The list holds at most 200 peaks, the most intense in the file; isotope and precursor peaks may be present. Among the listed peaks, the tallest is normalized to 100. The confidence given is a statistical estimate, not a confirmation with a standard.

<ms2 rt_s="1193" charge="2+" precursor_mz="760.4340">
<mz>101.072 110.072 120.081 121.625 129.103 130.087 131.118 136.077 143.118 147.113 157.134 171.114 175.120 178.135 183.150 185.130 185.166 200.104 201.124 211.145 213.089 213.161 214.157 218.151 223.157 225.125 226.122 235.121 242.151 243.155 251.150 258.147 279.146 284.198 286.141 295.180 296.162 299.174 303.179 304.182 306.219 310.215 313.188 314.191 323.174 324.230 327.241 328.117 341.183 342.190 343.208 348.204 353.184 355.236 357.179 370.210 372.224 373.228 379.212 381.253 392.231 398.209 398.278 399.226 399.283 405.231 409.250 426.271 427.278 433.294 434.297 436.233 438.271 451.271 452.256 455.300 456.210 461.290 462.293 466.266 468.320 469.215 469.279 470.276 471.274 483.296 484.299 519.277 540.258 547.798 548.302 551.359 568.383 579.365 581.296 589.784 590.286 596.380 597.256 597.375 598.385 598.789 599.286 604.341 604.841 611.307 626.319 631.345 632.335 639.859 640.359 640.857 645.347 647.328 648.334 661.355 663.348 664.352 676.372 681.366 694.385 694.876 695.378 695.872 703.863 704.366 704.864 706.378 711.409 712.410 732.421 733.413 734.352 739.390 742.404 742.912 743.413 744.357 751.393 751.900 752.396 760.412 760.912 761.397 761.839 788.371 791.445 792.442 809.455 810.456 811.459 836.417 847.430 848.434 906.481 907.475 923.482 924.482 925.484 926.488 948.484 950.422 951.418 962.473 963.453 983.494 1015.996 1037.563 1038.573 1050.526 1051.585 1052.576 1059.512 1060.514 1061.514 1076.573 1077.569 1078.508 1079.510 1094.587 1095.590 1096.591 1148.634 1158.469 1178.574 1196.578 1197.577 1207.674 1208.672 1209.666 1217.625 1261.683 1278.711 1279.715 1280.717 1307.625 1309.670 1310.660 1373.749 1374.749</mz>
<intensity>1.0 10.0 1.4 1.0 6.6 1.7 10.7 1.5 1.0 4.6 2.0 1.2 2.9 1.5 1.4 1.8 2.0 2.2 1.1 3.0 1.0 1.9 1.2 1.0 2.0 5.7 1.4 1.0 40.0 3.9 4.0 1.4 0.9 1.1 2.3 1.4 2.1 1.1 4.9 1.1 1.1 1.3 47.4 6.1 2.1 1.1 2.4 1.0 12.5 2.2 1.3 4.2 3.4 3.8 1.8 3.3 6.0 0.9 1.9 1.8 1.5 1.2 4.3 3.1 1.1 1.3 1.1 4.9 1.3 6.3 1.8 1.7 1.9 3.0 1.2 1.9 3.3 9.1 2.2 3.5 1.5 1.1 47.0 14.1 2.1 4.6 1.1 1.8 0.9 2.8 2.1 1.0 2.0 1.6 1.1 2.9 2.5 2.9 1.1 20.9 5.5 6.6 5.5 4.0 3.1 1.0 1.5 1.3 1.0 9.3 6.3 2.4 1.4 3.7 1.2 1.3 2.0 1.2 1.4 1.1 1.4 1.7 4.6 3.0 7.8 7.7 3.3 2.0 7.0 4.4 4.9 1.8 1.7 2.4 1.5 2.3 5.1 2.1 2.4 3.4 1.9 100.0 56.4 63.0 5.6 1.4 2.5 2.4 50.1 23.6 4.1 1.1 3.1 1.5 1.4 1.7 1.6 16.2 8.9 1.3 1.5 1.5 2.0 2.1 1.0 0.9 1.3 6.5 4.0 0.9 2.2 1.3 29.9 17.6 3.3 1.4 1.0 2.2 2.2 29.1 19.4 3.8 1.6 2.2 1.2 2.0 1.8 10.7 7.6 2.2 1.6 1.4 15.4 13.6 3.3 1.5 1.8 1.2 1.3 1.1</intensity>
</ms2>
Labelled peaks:
y1 +K	147.113
y3 +PQ	372.224
y4 +P	469.279
y5 +K	597.375
y7 +PD	809.455
y7^2+	405.231
y8 +D	924.482
y9 +L	1037.563
y10 +G	1094.587
y10^2+	547.798
y11 +L	1207.674
y11^2+	604.341
y12 +A	1278.711
y12^2+	639.859
b2 +LQ	242.151
b3 +A	313.188
b4 +L	426.271
b5 +G	483.296
b6 +L	596.380
b7 +D	711.409
b9 +PD	923.482
b10 +K	1051.585
b11 +P	1148.634
b13 +PQ	1373.749
y1-18	129.103
y1-17	130.087
y2-17	258.147
y4-18	451.271
y4-17	452.256
y6-17	695.378
y10-18	1076.573
y12-17	1261.683
y12-17^2+	631.345
b2-17	225.125
b3-18	295.180
b3-17	296.162
b4-17	409.250
b5-17	466.266
b7-17	694.385
a2	214.157
a4	398.278
a5	455.300
a6	568.383
internal-LG-28	143.118
internal-AL-28	157.134
internal-LG	171.114
internal-AL	185.130
internal-QA	200.104
internal-DP	213.089
internal-LGL	284.198
internal-GLD	286.141
internal-PPQ	323.174
internal-DPD	328.117
internal-PDK	341.183
internal-ALGL	355.236
internal-QALG	370.210
internal-LGLD	399.226
internal-DPDK	456.210
internal-PDKPPQ	663.348
immonium Q	101.072
b2 iso1	243.155
b3 iso1	314.191
internal-PDK iso1	342.190
y3 iso1	373.228
a4 iso1	399.283
b4 iso1	427.278
b5 iso1	484.299
y10^2+ iso1	548.302
y11^2+ iso1	604.841
y12^2+ iso1	640.359
y12^2+ iso2	640.857
internal-PDKPPQ iso1	664.352
b7 iso1	712.410
y7 iso1	810.456
y7 iso2	811.459
y8 iso1	925.484
y8 iso2	926.488
y9 iso1	1038.573
y10-18 iso1	1077.569
y10 iso1	1095.590
y10 iso2	1096.591
y11 iso1	1208.672
y11 iso2	1209.666
y12 iso1	1279.715
y12 iso2	1280.717
b13 iso1	1374.749
Assignment: LQALGLDPDKPPQK
Confidence: 0.99
Chemical formula: C68H114N18O21 | Calculated monoisotopic mass: 1518.8406 Da | Share of listed intensity explained: 51% | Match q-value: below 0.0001 | Neutral mass: 1518.853 Da | Order taken from the database: L1-Q2, P8-D9, P12-Q13
Likely also present: IPLHPDLTSAGDAGR, 2+, precursor 760.40. Ions: y1 175.120, b2 211.145, y3 303.179, b3 324.230, b4 461.290, y9 847.430, y11 1059.512, y12 1196.578, b12 1217.625

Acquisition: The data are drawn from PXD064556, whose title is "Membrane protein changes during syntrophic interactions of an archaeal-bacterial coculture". Species listed for the study: Nitratidesulfovibrio vulgaris str. Hildenborough and Methanococcus maripaludis S2. Recorded for this sample: material: whole cells; medium: CCMA medium, anaerobic, 37 °C; time: stationary phase. Protein digestion was performed with trypsin. Run on Orbitrap Exploris 480, fragmented with HCD.